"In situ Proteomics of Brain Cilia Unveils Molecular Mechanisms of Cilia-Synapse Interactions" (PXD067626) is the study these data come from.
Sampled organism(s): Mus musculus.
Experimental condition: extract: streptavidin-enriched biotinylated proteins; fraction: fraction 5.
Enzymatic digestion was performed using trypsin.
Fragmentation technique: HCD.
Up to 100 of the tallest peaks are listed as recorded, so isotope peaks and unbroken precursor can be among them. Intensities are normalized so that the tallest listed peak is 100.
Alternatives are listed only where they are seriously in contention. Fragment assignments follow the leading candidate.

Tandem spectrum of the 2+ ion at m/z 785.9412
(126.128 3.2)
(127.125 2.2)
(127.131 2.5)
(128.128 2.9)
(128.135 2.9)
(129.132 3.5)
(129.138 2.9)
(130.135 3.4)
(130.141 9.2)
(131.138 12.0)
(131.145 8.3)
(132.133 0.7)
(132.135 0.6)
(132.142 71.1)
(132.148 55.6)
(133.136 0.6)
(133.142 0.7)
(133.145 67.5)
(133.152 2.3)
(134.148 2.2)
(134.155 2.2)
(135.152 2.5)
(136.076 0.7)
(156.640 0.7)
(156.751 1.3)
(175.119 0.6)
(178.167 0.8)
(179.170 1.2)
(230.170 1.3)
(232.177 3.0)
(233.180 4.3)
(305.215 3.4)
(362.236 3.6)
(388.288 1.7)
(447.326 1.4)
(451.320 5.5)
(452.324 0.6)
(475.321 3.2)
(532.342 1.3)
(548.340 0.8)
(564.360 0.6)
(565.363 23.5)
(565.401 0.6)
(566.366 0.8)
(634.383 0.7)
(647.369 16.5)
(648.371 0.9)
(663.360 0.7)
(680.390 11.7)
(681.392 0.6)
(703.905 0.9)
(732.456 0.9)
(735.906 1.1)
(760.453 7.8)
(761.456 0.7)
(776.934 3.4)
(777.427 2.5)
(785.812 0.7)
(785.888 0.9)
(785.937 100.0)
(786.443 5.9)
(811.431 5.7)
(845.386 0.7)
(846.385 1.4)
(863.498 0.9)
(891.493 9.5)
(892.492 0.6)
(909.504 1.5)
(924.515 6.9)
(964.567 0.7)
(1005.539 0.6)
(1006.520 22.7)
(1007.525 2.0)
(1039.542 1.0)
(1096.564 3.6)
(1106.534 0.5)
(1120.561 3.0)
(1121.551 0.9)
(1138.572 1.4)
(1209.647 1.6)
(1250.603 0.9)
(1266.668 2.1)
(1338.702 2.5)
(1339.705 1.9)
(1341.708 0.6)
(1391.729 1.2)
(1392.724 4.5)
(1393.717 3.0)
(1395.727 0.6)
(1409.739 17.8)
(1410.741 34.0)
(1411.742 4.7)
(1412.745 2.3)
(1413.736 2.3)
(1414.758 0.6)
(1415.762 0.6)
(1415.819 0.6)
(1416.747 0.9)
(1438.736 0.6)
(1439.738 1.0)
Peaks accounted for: 126.128 = reporter, 127.125 = reporter, 127.131 = reporter, 128.128 = reporter, 128.135 = reporter, 129.132 = reporter, 129.138 = reporter, 130.135 = reporter, 130.141 = reporter, 131.138 = reporter, 131.145 = reporter, 132.135 = reporter, 132.142 = reporter, 132.148 = reporter, 133.136 = reporter, 133.142 = reporter, 133.145 = reporter, 133.152 = reporter, 134.148 = reporter, 134.155 = reporter, 135.152 = reporter, 305.215 = intact tag, 362.236 = b1+, 447.326 = a2+, 451.320 = y1+, 452.324 = y1+ 13C, 475.321 = b2+, 532.342 = b3+, 548.340 = y2-NH3+, 565.363 = y2+, 566.366 = y2+ 13C, 647.369 = b4+, 648.371 = b4+ 13C, 663.360 = y3-NH3+, 680.390 = y3+, 681.392 = y3+ 13C, 732.456 = a5+, 760.453 = b5+, 761.456 = b5+ 13C, 776.934 = precursor-H2O++, 785.937 = precursor++, 786.443 = precursor++ 13C, 811.431 = y4+, 863.498 = a6+, 891.493 = b6+, 892.492 = b6+ 13C, 924.515 = y5+, 1006.520 = b7+, 1007.525 = b7+ 13C, 1039.542 = y6+, 1096.564 = y7+, 1120.561 = b8+, 1209.647 = y8+
Candidates:
- [+304.2071]-GLGDIMN[+0.9840]NK[+304.2071] - confident
Mods: a TMTpro tag on the N-terminus, deamidation on N7 and a TMTpro tag on K9
Formula: C55[13C]14H117N13[15N]4O21S
Calculated mass: 1569.8682 Da
Explained intensity: 82%
Backbone bonds with an ion: 8 of 8
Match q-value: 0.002
Neutral mass: 1569.868 Da
Residues whose order the peaks leave open: none